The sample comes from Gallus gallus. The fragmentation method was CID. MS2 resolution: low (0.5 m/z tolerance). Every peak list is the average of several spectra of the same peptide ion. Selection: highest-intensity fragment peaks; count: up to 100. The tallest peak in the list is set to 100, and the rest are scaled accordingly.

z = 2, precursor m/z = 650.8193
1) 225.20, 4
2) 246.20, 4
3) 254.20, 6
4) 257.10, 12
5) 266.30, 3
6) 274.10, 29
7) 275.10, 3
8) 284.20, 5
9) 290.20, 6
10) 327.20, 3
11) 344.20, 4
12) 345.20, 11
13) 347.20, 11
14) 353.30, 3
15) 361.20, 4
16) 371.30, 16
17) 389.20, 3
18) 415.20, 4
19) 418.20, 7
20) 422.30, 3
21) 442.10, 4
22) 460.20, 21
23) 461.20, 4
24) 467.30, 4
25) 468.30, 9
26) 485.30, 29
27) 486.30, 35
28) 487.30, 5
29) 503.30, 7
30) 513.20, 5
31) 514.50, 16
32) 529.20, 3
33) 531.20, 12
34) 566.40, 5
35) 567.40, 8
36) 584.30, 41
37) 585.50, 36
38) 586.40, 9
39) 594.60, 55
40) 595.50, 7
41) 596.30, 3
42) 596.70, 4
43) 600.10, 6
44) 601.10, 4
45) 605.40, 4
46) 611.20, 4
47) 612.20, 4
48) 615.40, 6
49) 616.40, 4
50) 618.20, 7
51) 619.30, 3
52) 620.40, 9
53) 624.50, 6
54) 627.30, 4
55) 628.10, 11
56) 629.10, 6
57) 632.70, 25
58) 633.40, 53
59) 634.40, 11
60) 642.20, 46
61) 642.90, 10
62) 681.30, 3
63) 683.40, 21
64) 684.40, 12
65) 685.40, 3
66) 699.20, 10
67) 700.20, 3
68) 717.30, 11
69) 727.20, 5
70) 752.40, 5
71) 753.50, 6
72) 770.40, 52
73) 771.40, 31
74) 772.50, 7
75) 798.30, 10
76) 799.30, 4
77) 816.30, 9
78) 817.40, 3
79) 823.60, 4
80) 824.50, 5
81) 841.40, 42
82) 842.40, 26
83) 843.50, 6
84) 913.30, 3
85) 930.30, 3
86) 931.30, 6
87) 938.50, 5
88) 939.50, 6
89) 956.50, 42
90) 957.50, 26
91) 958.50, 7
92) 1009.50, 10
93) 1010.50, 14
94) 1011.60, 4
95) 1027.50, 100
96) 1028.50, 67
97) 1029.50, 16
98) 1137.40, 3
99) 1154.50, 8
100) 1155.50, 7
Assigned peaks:
m/z 246.20: a2
m/z 257.10: b2-17
m/z 274.10: b2
m/z 284.20: y2
m/z 327.20: b3-18
m/z 345.20: b3
m/z 371.30: y3
m/z 442.10: b4-18
m/z 460.20: b4
m/z 461.20: b4 isotope
m/z 467.30: y4-18
m/z 468.30: y4-17
m/z 485.30: y4
m/z 503.30: a5
m/z 513.20: b5-18
m/z 514.50: y10^2
m/z 531.20: b5
m/z 584.30: y5
m/z 594.60: y11^2
m/z 618.20: b6
m/z 619.30: b6 isotope
m/z 642.20: prec-18^2
m/z 683.40: y6
m/z 684.40: y6 isotope
m/z 699.20: b7-18
m/z 700.20: b7-18 isotope
m/z 717.30: b7
m/z 752.40: y7-18
m/z 770.40: y7
m/z 771.40: y7 isotope
m/z 798.30: b8-18
m/z 799.30: b8-18 isotope
m/z 816.30: b8
m/z 817.40: b8 isotope
m/z 824.50: y8-17
m/z 841.40: y8
m/z 842.40: y8 isotope
m/z 913.30: b9-17
m/z 938.50: y9-18
m/z 939.50: y9-17
m/z 956.50: y9
m/z 957.50: y9 isotope
m/z 1009.50: y10-18
m/z 1010.50: y10-17
m/z 1011.60: y10-17 isotope
m/z 1027.50: y10
m/z 1028.50: y10 isotope
m/z 1137.40: b11-17
m/z 1154.50: b11
m/z 1155.50: b11 isotope
Best candidate: LC[Carbamidomethyl]ADASVVNSHK
Estimated confidence: firm, 99%
Mods: carbamidomethylation on C2
Formula: C53H89N17O19S
Monoisotopic mass: 1299.6241 Da
Share of listed intensity explained: 68%
Taxon: Gallus gallus
Stretches of unproven order: none